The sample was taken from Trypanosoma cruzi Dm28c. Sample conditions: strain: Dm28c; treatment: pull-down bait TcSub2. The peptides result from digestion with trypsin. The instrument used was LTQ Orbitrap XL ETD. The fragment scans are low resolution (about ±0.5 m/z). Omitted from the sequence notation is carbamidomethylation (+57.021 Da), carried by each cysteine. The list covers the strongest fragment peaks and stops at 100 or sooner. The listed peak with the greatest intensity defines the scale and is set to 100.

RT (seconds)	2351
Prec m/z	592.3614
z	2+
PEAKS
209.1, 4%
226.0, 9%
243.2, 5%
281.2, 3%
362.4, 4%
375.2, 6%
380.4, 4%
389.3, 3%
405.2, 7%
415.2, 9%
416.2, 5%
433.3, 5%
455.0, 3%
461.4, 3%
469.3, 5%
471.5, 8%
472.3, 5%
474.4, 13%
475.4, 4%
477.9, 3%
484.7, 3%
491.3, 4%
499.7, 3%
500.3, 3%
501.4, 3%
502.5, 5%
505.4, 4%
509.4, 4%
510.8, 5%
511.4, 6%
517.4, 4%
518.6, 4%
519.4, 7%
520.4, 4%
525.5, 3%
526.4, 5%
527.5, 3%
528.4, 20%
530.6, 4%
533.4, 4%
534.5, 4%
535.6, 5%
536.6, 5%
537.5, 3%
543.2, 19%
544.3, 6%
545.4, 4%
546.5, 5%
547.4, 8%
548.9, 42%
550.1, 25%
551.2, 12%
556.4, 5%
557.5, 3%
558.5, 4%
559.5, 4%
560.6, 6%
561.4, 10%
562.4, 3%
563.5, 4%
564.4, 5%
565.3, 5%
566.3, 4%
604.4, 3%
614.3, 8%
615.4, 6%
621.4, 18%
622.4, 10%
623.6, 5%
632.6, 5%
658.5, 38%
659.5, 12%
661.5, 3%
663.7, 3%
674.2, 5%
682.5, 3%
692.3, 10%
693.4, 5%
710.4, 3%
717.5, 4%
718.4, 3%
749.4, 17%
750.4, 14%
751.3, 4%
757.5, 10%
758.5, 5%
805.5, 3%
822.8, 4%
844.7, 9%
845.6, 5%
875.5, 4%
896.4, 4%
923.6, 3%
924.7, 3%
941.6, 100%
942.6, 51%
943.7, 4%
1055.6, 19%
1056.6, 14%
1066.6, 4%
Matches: {"KNPSVAIVSLR": 0.95}
Molecular formula: C52H94N16O15; Calculated monoisotopic mass: 1182.7085 Da; Matched intensity: 42%; Cleavages seen: 7 of 10; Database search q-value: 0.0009; From protein: RRM domain-containing protein (TCDM_04393, V5BL51); Location: 420-430; Residues the ladder does not order: A6-I7, S9-R11
Interpreted peaks: 375.2 = y3+, 474.4 = y4+, 658.5 = y6+, 757.5 = y7+, 844.7 = y8+, 941.6 = y9+, 471.5 = y9++, 1055.6 = y10+, 528.4 = y10++, 243.2 = b2+, 526.4 = b5+, 710.4 = b7+, 923.6 = y9-H2O+, 226.0 = b2-NH3+, 475.4 = y4+ 13C, 659.5 = y6+ 13C, 758.5 = y7+ 13C, 845.6 = y8+ 13C, 942.6 = y9+ 13C, 1056.6 = y10+ 13C